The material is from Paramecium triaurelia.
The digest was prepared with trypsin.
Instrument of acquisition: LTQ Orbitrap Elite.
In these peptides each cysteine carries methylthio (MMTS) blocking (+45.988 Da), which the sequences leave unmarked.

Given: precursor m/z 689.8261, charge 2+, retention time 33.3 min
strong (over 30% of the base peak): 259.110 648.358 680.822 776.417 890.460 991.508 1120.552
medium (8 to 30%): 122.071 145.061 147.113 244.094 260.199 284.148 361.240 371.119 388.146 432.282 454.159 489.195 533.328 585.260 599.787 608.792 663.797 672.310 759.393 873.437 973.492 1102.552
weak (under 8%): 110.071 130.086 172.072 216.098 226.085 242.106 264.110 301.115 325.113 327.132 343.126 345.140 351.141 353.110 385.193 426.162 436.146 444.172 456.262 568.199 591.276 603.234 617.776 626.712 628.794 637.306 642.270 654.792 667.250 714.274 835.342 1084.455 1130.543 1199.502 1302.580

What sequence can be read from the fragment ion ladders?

The precursor appears at m/z 689.8261 with charge 2+; its neutral mass is 1377.638 Da.

y-ion ladder, read starting at the C-terminus, from H2O plus a proton (19.018):
y1 147.113: +128.095 = K
y2 260.199: +113.086 = L/I
y3 361.240: +101.041 = T
y4 432.282: +71.042 = A
y5 533.328: +101.046 = T
y6 648.358: +115.030 = D
y7 776.417: +128.059 = Q
y8 890.460: +114.043 = N
y9 991.508: +101.048 = T
y10 1120.552: +129.044 = E
Remainder from the last y ion to MH+: 258.09 = maybe E + E

b ladder as read from the N-terminus, with a proton (1.007) as the base:
b2 145.061: +144.054 = perhaps G + S (order unknown)
b4 388.146: +243.085 = perhaps D + Q, or E + N, or G + W (order unknown)
b5 489.195: +101.049 = T
b6 603.234: +114.039 = N

Joining the ladders at b 145.061 and y 1120.552: 114.04 = N

What the steps support is {144.054}NETNQDTATLK; they leave the rest open. Mass does not tell L from I, so L stands for either.

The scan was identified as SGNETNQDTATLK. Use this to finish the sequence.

144.054: SG, 144.053 by calculation
Total: 1377.637 Da calculated, 1377.638 Da from the precursor.

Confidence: very strong
Assigned peaks: 130.086 = y1-NH3+; 145.061 = b2+; 147.113 = y1+; 172.072 = int. GN; 216.098 = int. TN; 244.094 = int. NE; 260.199 = y2+; 301.115 = int. GNE; 327.132 = int. NET-H2O; 345.140 = int. NET; 361.240 = y3+; 371.119 = b4-NH3+; 388.146 = b4+; 432.282 = y4+; 489.195 = b5+; 533.328 = y5+; 603.234 = b6+; 608.792 = y11-H2O++; 637.306 = y12-H2O++; 648.358 = y6+; 680.822 = precursor-H2O++; 714.274 = b7-NH3+; 759.393 = y7-NH3+; 776.417 = y7+; 873.437 = y8-NH3+; 890.460 = y8+; 973.492 = y9-H2O+; 991.508 = y9+; 1102.552 = y10-H2O+; 1120.552 = y10+